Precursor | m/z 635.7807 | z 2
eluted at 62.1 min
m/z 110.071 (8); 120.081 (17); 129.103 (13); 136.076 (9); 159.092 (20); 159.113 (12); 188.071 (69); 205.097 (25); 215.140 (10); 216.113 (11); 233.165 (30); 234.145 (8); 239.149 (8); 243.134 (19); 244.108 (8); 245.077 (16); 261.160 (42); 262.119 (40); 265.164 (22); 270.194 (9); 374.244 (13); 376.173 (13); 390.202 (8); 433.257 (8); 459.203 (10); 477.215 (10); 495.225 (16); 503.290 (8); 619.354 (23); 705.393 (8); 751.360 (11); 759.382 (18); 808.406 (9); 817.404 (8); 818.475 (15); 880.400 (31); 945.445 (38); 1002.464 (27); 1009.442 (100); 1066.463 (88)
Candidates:
  RLYGM(ox)NEEGW | confident, 99%
PTMs: oxidation on M5 | Elemental formula: C55H79N15O18S | Monoisotopic mass: 1269.5448 Da | Mass error: +1.6 ppm | Matched intensity: 48% | Protein's organism: Homo sapiens | Neutral mass: 1269.547 Da | Order taken from the database: R1-L2, G4-N6
Ion assignments:
m/z 110.071 (8) (unassigned); 120.081 (17) (unassigned); 129.103 (13) (unassigned); 136.076 (9) (imm Y); 159.092 (20) (imm W); 159.113 (12) (unassigned); 188.071 (69) (unassigned); 205.097 (25) (y1); 215.140 (10) (unassigned); 216.113 (11) (unassigned); 233.165 (30) (unassigned); 234.145 (8) (unassigned); 239.149 (8) (unassigned); 243.134 (19) (unassigned); 244.108 (8) (y2-H2O); 245.077 (16) (unassigned); 261.160 (42) (unassigned); 262.119 (40) (y2); 265.164 (22) (unassigned); 270.194 (9) (b2); 374.244 (13) (unassigned); 376.173 (13) (unassigned); 390.202 (8) (unassigned); 433.257 (8) (b3); 459.203 (10) (unassigned); 477.215 (10) (unassigned); 495.225 (16) (unassigned); 503.290 (8) (unassigned); 619.354 (23) (unassigned); 705.393 (8) (unassigned); 751.360 (11) (b6); 759.382 (18) (unassigned); 808.406 (9) (unassigned); 817.404 (8) (unassigned); 818.475 (15) (unassigned); 880.400 (31) (b7); 945.445 (38) (b8-CH4SO); 1002.464 (27) (b9-CH4SO); 1009.442 (100) (b8); 1066.463 (88) (b9)

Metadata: Species: Homo sapiens. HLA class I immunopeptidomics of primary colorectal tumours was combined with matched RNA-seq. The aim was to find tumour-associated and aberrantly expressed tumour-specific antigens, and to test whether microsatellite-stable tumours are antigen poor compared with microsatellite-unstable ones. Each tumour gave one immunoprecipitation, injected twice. Sample conditions: material: primary tumor tissue (colon); clinical group: gastrointestinal stromal tumor; extract: HLA class I peptides (W6/32 immunoprecipitation). Data were acquired on peptides that had not been treated with a protease. MS used: Orbitrap Ascend.